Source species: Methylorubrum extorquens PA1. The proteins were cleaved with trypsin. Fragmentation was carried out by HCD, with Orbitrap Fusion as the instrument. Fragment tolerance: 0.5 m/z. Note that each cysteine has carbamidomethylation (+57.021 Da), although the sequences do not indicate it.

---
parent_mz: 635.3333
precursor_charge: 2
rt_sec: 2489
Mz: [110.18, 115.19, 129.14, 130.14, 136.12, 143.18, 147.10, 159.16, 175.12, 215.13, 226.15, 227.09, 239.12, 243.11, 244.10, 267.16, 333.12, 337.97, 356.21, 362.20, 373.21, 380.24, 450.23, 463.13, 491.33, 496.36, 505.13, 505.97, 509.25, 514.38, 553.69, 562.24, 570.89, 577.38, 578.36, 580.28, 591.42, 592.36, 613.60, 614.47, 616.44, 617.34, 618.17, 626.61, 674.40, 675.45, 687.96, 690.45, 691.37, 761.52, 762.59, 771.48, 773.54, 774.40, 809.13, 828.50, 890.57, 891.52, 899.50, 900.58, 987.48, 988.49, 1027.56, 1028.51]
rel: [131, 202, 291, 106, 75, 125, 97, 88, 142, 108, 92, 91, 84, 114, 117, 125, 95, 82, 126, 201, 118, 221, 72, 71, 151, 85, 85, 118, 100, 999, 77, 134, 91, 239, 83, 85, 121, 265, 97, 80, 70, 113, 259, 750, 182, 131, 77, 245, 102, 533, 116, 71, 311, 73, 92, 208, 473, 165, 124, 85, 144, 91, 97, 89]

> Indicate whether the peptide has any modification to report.
No modification to report.

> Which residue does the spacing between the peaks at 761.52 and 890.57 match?
The residue mass of glutamate (E) is 129.04, which matches the gap of 129.05.

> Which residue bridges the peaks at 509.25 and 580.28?
A gap of 71.03 fits alanine (A), residue mass 71.04.

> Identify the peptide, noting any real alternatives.
  EIHEAIMLASR: 99%

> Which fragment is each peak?
y1	175.12
y3	333.12
y5	577.38
y6	690.45
y7	761.52
y8	890.57
y9	1027.56
y9 2+	514.38
y10 2+	570.89
b2	243.11
b3	380.24
b4	509.25
b5	580.28
b3-H2O	362.20
b4-H2O	491.33
a2	215.13
precursor-H2O 2+	626.61
H immonium	110.18
y5 isotope	578.36
y6 isotope	691.37
y7 isotope	762.59
y8 isotope	891.52

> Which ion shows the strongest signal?
Peak at m/z 514.38, assigned y9 2+: the last 9 residues (HEAIMLASR), charge 2+.

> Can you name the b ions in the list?
b2, b3, b4 and b5.

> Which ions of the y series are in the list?
y1, y3, y5, y6, y7, y8, y9 and y10.

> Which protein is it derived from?
GntR family transcriptional regulator (KEC54_26610, A0AAX3WPL5), residues 140 to 150; it is shared, with other genes numbering 2.